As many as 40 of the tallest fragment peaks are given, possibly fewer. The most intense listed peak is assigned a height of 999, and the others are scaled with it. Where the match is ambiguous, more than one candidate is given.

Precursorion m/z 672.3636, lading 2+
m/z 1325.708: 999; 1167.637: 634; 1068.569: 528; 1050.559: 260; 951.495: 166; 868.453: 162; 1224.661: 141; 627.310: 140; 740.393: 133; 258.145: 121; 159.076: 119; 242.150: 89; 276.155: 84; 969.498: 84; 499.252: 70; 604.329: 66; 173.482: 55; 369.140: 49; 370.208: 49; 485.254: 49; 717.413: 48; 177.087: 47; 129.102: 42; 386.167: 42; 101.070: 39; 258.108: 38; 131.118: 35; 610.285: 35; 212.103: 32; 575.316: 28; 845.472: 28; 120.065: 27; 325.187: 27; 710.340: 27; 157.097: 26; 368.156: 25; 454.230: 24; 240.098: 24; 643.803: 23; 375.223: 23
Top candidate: LQQEQLQTVVGT [99%]
Calculated monoisotopic mass: 1342.7092 Da
Precursor mass error: +2.5 ppm
Explained intensity: 71%
Bonds covered: 10 of 11
Source protein: Caprin-1 (CAPRIN1, Q14444)
Protein positions: 561-572
Species: Homo sapiens
Precursor neutral mass: 1342.713 Da
Stretches of unproven order: L1-Q2
Fragment annotation:
101.070  imm Q
120.065  y1
129.102  internal-VG-CO
157.097  internal-VG
159.076  y2-H2O
177.087  y2
240.098  internal-QE-H2O
242.150  b2
258.108  internal-QE
258.145  y3-H2O
276.155  y3
368.156  internal-QQE-H2O
370.208  b3
375.223  y4
386.167  internal-QQE
499.252  b4
604.329  y6
610.285  b5-NH3
627.310  b5
717.413  y7
740.393  b6
845.472  y8
868.453  b7
951.495  b8-H2O
969.498  b8
1050.559  b9-H2O
1068.569  b9
1167.637  b10
1224.661  b11

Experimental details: Derived from Homo sapiens. Prep note: protease digestion skipped. MS/MS acquired on Orbitrap Fusion.